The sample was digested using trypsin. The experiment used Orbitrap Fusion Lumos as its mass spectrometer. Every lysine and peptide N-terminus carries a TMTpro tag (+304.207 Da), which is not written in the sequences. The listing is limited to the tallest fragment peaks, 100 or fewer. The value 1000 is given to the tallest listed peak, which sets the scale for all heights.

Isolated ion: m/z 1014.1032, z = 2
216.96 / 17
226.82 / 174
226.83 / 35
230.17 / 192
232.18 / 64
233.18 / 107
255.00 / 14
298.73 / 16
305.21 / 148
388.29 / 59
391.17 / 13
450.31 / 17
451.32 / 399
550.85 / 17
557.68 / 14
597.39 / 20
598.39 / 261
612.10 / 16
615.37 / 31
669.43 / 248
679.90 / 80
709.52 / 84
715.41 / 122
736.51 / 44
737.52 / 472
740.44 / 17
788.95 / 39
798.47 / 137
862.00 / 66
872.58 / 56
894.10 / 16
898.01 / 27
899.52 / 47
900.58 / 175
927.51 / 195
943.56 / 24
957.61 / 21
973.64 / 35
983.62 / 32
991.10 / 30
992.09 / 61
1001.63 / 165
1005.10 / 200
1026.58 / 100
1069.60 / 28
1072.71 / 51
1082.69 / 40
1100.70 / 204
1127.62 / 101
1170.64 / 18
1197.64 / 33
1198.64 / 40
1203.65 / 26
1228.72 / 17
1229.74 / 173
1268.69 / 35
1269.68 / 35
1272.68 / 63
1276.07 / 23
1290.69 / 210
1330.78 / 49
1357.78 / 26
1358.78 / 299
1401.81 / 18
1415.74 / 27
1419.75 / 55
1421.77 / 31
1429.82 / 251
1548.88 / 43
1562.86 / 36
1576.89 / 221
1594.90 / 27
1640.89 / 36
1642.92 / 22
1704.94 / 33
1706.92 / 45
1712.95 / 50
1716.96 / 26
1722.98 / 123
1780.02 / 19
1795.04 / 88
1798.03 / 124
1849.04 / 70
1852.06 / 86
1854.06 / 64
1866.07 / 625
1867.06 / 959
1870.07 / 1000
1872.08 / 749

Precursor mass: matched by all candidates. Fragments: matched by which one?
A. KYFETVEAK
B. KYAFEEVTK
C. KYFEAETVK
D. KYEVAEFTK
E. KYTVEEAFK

It is E, KYTVEEAFK.

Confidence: 99%
Ions assigned:
305.21	tag ion
451.32	y1
550.85	b4^2+
598.39	y2
615.37	b5^2+
669.43	y3
679.90	b6^2+
709.52	a1
715.41	b7^2+
737.52	b1
788.95	b8^2+
798.47	y4
872.58	a2
900.58	b2
927.51	y5
973.64	a3
983.62	b3-18
1001.63	b3
1005.10	prec-18^2+
1026.58	y6
1072.71	a4
1082.69	b4-18
1100.70	b4
1127.62	y7
1229.74	b5
1272.68	y8-18
1290.69	y8
1330.78	a6
1358.78	b6
1429.82	b7
1548.88	a8
1576.89	b8